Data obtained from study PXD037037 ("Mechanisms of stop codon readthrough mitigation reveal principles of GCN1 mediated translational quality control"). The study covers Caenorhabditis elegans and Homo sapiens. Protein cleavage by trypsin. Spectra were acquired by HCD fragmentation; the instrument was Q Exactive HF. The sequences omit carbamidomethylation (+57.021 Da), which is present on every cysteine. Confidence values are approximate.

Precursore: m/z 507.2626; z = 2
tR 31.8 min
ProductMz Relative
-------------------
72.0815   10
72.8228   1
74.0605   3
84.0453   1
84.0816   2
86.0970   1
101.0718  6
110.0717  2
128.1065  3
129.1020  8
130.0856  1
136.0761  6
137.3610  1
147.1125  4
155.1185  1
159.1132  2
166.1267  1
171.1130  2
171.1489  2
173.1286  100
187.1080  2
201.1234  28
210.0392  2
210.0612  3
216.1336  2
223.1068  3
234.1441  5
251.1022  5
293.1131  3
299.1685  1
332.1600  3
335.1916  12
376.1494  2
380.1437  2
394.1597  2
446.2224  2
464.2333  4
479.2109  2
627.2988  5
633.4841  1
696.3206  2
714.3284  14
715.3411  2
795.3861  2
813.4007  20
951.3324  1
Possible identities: {"TVVSYETSK": "99%"}
Monoisotopic mass: 1012.5077 Da; Precursor mass error: +2.9 ppm; Intensity explained: 88%; Order taken from the database: T1-V2
Peak assignments: 72.0815 -> imm V, 74.0605 -> a(1), 84.0453 -> imm E-H2O, 84.0816 -> imm K-NH3, 129.1020 -> y(1)-H2O, 130.0856 -> y(1)-NH3, 136.0761 -> imm Y, 147.1125 -> y(1), 159.1132 -> internal VS-CO, 173.1286 -> a(2), 187.1080 -> internal VS, 201.1234 -> b(2), 216.1336 -> y(2)-H2O, 223.1068 -> internal SY-CO, 234.1441 -> y(2), 251.1022 -> internal SY, 293.1131 -> internal YE, 335.1916 -> y(3), 376.1494 -> internal YET-H2O, 380.1437 -> internal SYE, 394.1597 -> internal YET, 446.2224 -> y(4)-H2O, 464.2333 -> y(4), 479.2109 -> internal VSYE, 627.2988 -> y(5), 696.3206 -> y(6)-H2O, 714.3284 -> y(6), 795.3861 -> y(7)-H2O, 813.4007 -> y(7)